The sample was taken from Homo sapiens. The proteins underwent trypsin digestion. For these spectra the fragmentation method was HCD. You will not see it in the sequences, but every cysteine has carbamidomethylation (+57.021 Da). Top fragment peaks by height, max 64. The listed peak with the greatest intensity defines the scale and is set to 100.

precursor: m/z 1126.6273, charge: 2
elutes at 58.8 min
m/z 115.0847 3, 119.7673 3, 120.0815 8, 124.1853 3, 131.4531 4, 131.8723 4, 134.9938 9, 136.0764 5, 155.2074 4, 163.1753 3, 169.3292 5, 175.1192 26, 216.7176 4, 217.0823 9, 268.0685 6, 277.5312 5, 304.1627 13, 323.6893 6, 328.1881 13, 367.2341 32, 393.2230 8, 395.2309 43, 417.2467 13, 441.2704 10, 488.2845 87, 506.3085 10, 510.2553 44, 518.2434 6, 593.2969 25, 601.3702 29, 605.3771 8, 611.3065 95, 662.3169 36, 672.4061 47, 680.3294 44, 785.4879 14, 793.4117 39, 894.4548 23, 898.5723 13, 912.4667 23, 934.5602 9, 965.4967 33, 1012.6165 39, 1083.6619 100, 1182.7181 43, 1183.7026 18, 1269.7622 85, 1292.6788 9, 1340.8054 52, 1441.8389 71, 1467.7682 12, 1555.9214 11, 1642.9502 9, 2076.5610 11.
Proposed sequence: [-17.0265]-QGLIDTSLTASVANLLAIAIER
ID confidence: very strong, 99%
Calculated monoisotopic mass: 2251.2424 Da
Bond coverage: 17 of 21
Protein: Lysophosphatidic acid receptor 1 (LPAR1, Q92633)
Location: 125-146
Species: Homo sapiens
Fragment matches: [(175.12, "y1"), (217.08, "DT internal"), (304.16, "y2"), (367.23, "a4"), (395.23, "b4"), (417.25, "y3"), (488.28, "y4"), (510.26, "b5"), (593.30, "b6-H2O"), (601.37, "y5"), (611.31, "b6"), (672.41, "y6"), (680.33, "b7-H2O"), (785.49, "y7"), (793.41, "b8-H2O"), (894.45, "b9-H2O"), (898.57, "y8"), (912.47, "b9"), (965.50, "b10-H2O"), (1012.62, "y9"), (1083.66, "y10"), (1182.72, "y11"), (1269.76, "y12"), (1340.81, "y13"), (1441.84, "y14"), (1467.77, "b15")]